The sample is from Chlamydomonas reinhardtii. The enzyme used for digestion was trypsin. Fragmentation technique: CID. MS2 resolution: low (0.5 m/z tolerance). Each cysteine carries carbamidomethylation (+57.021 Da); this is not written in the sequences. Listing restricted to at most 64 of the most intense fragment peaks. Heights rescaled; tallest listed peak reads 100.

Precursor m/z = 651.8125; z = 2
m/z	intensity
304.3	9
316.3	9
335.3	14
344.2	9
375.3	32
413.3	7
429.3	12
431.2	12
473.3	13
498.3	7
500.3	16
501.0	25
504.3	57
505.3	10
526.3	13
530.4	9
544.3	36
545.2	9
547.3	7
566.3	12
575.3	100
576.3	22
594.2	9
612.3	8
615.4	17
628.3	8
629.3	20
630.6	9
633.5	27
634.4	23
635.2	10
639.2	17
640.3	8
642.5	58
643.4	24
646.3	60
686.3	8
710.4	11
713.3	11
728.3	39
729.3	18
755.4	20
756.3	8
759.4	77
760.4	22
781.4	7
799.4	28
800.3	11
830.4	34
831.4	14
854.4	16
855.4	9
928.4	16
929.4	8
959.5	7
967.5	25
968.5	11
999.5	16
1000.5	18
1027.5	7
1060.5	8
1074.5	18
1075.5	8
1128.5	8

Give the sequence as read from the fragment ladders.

Precursor m/z 651.8125 at 2+ works out to 1301.610 Da neutral mass.

From the C-terminus, the y series, with water plus one proton (19.018) as its origin:
y2 304.3: +285.3 = a gap that fits E + R, or V + W (order open)
y3 375.3: +71.0 = A
y4 504.3: +129.0 = E
y5 575.3: +71.0 = A
y6 646.3: +71.0 = A
y7 759.4: +113.1 = L/I
y8 830.4: +71.0 = A
y9 959.5: +129.1 = E
y10 1074.5: +115.0 = D
Step from the last y ion to MH+: 228.1 = a gap that fits D + L/I, or E + V, or M + P, or N + N (order open)

b series, read from the N-terminus, starting from a proton (1.007):
b ion 344.2: +343.2 = residues left unassigned
b ion 473.3: +129.1 = E
b ion 544.3: +71.0 = A
b ion 728.3: +184.0 = a gap that fits A + L/I, or P + S (order open)
b ion 799.4: +71.1 = A
b ion 928.4: +129.0 = E
b ion 999.5: +71.1 = A
b ion 1128.5: +129.0 = E
MH+ - H2O - last b ion: 156.1 = R

Putting the steps together: [228.1 Da]DEALAAEAER. This is not a full sequence. Read L as L or I.

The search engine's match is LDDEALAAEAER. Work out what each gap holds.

228.1 Da is LD, whose residues add up to 228.111.
Calculated mass 1301.610 Da; observed 1301.610 Da.

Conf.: 0.99
Peak assignments: y2 304.3 | y3 375.3 | y4 504.3 | y5 575.3 | y6 646.3 | y7 759.4 | y8 830.4 | y9 959.5 | y10 1074.5 | b3 344.2 | b4 473.3 | b5 544.3 | b7 728.3 | b8 799.4 | b9 928.4 | b10 999.5 | b11 1128.5 | y6-H2O 628.3 | b5-H2O 526.3 | b6-H2O 639.2 | b7-H2O 710.4 | b8-H2O 781.4 | a3 316.3 | y6-NH3 or a6 629.3 | precursor-H2O++ 642.5 | y4 13C 505.3 | b5 13C 545.2 | y5 13C 576.3 | b6-H2O 13C 640.3 | b7 13C 729.3 | y7 13C 760.4 | b8 13C 800.3 | y8 13C 831.4 | b9 13C 929.4 | y10 13C 1075.5